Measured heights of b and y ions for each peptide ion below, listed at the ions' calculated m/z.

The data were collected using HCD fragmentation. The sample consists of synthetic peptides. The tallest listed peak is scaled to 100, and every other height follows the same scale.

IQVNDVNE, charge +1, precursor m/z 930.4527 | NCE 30
	<peak mz="242.1499" i="100"/> <b2>
	<peak mz="262.1034" i="28"/> <y2>
	<peak mz="341.2183" i="54"/> <b3>
	<peak mz="361.1718" i="18"/> <y3>
	<peak mz="455.2613" i="20"/> <b4>
	<peak mz="570.2882" i="93"/> <b5>
	<peak mz="590.2416" i="33"/> <y5>
	<peak mz="669.3566" i="92"/> <b6>
	<peak mz="689.3101" i="37"/> <y6>
	<peak mz="783.3995" i="30"/> <b7>

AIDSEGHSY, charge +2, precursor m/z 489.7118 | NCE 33
	<peak mz="182.0812" i="7"/> <y1>
	<peak mz="185.1284" i="39"/> <b2>
	<peak mz="269.1132" i="4"/> <y2>
	<peak mz="300.1554" i="9"/> <b3>
	<peak mz="406.1721" i="23"/> <y3>
	<peak mz="463.1936" i="23"/> <y4>
	<peak mz="592.2361" i="10"/> <y5>
	<peak mz="679.2682" i="29"/> <y6>
	<peak mz="794.2952" i="100"/> <y7>
	<peak mz="907.3792" i="3"/> <y8>

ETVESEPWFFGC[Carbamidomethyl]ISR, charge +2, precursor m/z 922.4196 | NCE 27
	<peak mz="175.1190" i="2"/> <y1>
	<peak mz="231.0975" i="6"/> <b2>
	<peak mz="262.1510" i="5"/> <y2>
	<peak mz="330.1660" i="8"/> <b3>
	<peak mz="375.2350" i="3"/> <y3>
	<peak mz="459.2086" i="9"/> <b4>
	<peak mz="535.2657" i="3"/> <y4>
	<peak mz="546.2406" i="4"/> <b5>
	<peak mz="585.2817" i="12"/> <y9^2>
	<peak mz="592.2872" i="18"/> <y5>
	<peak mz="675.2832" i="5"/> <b6>
	<peak mz="739.3556" i="18"/> <y6>
	<peak mz="886.4240" i="14"/> <y7>
	<peak mz="1072.5033" i="5"/> <y8>
	<peak mz="1169.5560" i="100"/> <y9>
	<peak mz="1298.5986" i="10"/> <y10>
	<peak mz="1385.6307" i="17"/> <y11>
	<peak mz="1514.6732" i="8"/> <y12>
	<peak mz="1613.7417" i="1"/> <y13>

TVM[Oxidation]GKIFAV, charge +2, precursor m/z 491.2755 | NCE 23
	<peak mz="118.0863" i="14"/> <y1>
	<peak mz="189.1234" i="13"/> <y2>
	<peak mz="201.1234" i="41"/> <b2>
	<peak mz="336.1918" i="2"/> <y3>
	<peak mz="348.1588" i="7"/> <b3>
	<peak mz="391.2175" i="19"/> <y7^2>
	<peak mz="397.2175" i="1"/> <b7^2>
	<peak mz="432.7360" i="9"/> <b8^2>
	<peak mz="440.7517" i="11"/> <y8^2>
	<peak mz="533.2752" i="1"/> <b5>
	<peak mz="577.3708" i="1"/> <y5>
	<peak mz="634.3923" i="20"/> <y6>
	<peak mz="646.3593" i="5"/> <b6>
	<peak mz="781.4277" i="100"/> <y7>
	<peak mz="793.4277" i="11"/> <b7>
	<peak mz="864.4648" i="17"/> <b8>

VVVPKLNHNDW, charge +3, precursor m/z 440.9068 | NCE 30
	<peak mz="199.1441" i="39"/> <b2>
	<peak mz="205.0972" i="11"/> <y1>
	<peak mz="298.2125" i="2"/> <b3>
	<peak mz="320.1241" i="7"/> <y2>
	<peak mz="434.1670" i="2"/> <y3>
	<peak mz="463.7276" i="7"/> <y7^2>
	<peak mz="512.2540" i="100"/> <y8^2>
	<peak mz="561.7881" i="26"/> <y9^2>
	<peak mz="571.2260" i="6"/> <y4>
	<peak mz="611.3224" i="3"/> <y10^2>
	<peak mz="685.2689" i="5"/> <y5>
	<peak mz="798.3529" i="11"/> <y6>
	<peak mz="926.4479" i="10"/> <y7>
	<peak mz="1023.5007" i="22"/> <y8>

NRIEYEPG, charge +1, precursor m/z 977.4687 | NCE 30
	<peak mz="173.0921" i="11"/> <y2>
	<peak mz="271.1513" i="18"/> <b2>
	<peak mz="384.2354" i="5"/> <b3>
	<peak mz="513.2780" i="30"/> <b4>
	<peak mz="676.3413" i="11"/> <b5>
	<peak mz="805.3839" i="100"/> <b6>
	<peak mz="902.4366" i="6"/> <b7>

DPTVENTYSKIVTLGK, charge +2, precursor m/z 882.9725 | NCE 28
	<peak mz="147.1128" i="12"/> <y1>
	<peak mz="204.1343" i="27"/> <y2>
	<peak mz="213.0870" i="5"/> <b2>
	<peak mz="314.1347" i="27"/> <b3>
	<peak mz="317.2183" i="15"/> <y3>
	<peak mz="413.2031" i="12"/> <b4>
	<peak mz="418.2660" i="31"/> <y4>
	<peak mz="517.3344" i="15"/> <y5>
	<peak mz="542.2457" i="21"/> <b5>
	<peak mz="612.3533" i="3"/> <y11^2>
	<peak mz="624.8090" i="2"/> <b11^2>
	<peak mz="630.4185" i="5"/> <y6>
	<peak mz="656.2886" i="8"/> <b6>
	<peak mz="674.3432" i="2"/> <b12^2>
	<peak mz="676.8746" i="10"/> <y12^2>
	<peak mz="724.8670" i="4"/> <b13^2>
	<peak mz="726.4089" i="17"/> <y13^2>
	<peak mz="757.3363" i="6"/> <b7>
	<peak mz="758.5134" i="4"/> <y7>
	<peak mz="776.9327" i="14"/> <y14^2>
	<peak mz="781.4091" i="3"/> <b14^2>
	<peak mz="809.9198" i="3"/> <b15^2>
	<peak mz="825.4590" i="100"/> <y15^2>
	<peak mz="845.5455" i="12"/> <y8>
	<peak mz="920.3996" i="4"/> <b8>
	<peak mz="1008.6088" i="15"/> <y9>
	<peak mz="1109.6565" i="8"/> <y10>
	<peak mz="1223.6995" i="15"/> <y11>
	<peak mz="1248.6107" i="6"/> <b11>
	<peak mz="1347.6791" i="9"/> <b12>
	<peak mz="1352.7421" i="25"/> <y12>
	<peak mz="1448.7268" i="3"/> <b13>
	<peak mz="1451.8104" i="4"/> <y13>

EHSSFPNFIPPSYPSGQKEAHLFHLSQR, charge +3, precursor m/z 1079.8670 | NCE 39
	<peak mz="175.1190" i="23"/> <y1>
	<peak mz="267.1088" i="100"/> <b2>
	<peak mz="303.1775" i="5"/> <y2>
	<peak mz="354.1408" i="22"/> <b3>
	<peak mz="390.2096" i="20"/> <y3>
	<peak mz="441.1729" i="17"/> <b4>
	<peak mz="503.2936" i="18"/> <y4>
	<peak mz="588.2413" i="15"/> <b5>
	<peak mz="640.3525" i="27"/> <y5>
	<peak mz="683.3729" i="4"/> <y11^2>
	<peak mz="775.9130" i="4"/> <y13^2>
	<peak mz="787.4210" i="33"/> <y6>
	<peak mz="799.3369" i="6"/> <b7>
	<peak mz="867.9553" i="18"/> <y15^2>
	<peak mz="900.5050" i="22"/> <y7>
	<peak mz="946.4053" i="7"/> <b8>
	<peak mz="949.4870" i="7"/> <y16^2>
	<peak mz="1037.5640" i="23"/> <y8>
	<peak mz="1041.5294" i="8"/> <y18^2>
	<peak mz="1090.0558" i="18"/> <y19^2>
	<peak mz="1108.6011" i="33"/> <y9>
	<peak mz="1237.6437" i="17"/> <y10>
	<peak mz="1365.7386" i="10"/> <y11>
	<peak mz="1550.8186" i="5"/> <y13>
	<peak mz="1637.8507" i="6"/> <y14>
	<peak mz="1734.9034" i="17"/> <y15>

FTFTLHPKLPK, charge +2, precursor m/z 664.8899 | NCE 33
	<peak mz="147.1128" i="28"/> <y1>
	<peak mz="244.1656" i="100"/> <y2>
	<peak mz="249.1234" i="31"/> <b2>
	<peak mz="357.2496" i="14"/> <y3>
	<peak mz="360.2318" i="3"/> <y6^2>
	<peak mz="396.1918" i="6"/> <b3>
	<peak mz="416.7738" i="2"/> <y7^2>
	<peak mz="467.2976" i="9"/> <y8^2>
	<peak mz="485.3446" i="8"/> <y4>
	<peak mz="497.2395" i="7"/> <b4>
	<peak mz="540.8318" i="25"/> <y9^2>
	<peak mz="582.3973" i="58"/> <y5>
	<peak mz="591.3557" i="18"/> <y10^2>
	<peak mz="610.3235" i="5"/> <b5>
	<peak mz="719.4563" i="22"/> <y6>
	<peak mz="747.3824" i="22"/> <b6>
	<peak mz="832.5403" i="12"/> <y7>
	<peak mz="933.5880" i="20"/> <y8>
	<peak mz="972.5302" i="6"/> <b8>
	<peak mz="1080.6564" i="21"/> <y9>
	<peak mz="1085.6143" i="16"/> <b9>
	<peak mz="1181.7041" i="5"/> <y10>